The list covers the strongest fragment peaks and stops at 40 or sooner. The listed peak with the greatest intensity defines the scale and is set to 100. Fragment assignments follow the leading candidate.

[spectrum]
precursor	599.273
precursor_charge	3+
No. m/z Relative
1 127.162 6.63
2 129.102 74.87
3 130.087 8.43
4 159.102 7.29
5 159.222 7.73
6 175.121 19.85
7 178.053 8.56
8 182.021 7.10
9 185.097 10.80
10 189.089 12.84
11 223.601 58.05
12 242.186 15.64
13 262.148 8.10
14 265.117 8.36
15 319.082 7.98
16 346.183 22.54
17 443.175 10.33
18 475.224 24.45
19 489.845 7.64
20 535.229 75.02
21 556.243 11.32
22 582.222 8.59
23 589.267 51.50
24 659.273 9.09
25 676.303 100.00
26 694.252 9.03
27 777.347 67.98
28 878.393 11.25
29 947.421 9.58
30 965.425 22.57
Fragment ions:
- y1, 175.121
- b2, 242.186
- y3, 346.183
- y4, 475.224
- y5, 589.267
- y6-NH3, 659.273
- y6, 676.303
- y7, 777.347
- y8, 878.393
- y9-H2O, 947.421
- y9, 965.425
Putative IDs:
* IKSDSNGESTTSNEGNR | very high
Molecular formula: C68H114N24O33 | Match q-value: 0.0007 | Source protein: Protein SPA2 (SPA2, P23201) | Observed mass: 1794.797 Da | Residues whose order the peaks leave open: I1-K2, S3-E8, G15-N16

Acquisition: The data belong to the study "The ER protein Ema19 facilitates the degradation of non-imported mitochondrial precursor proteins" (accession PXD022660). The study covers Chlamydomonas reinhardtii and Saccharomyces cerevisiae. The sample: material: cell lysate; medium: full medium with 2% glucose; extract: GFP-Trap co-immunoprecipitation, on-bead tryptic digest. The protease used was trypsin. Data were collected on Q Exactive HF. Note that fragments of known charge are reported as if singly charged.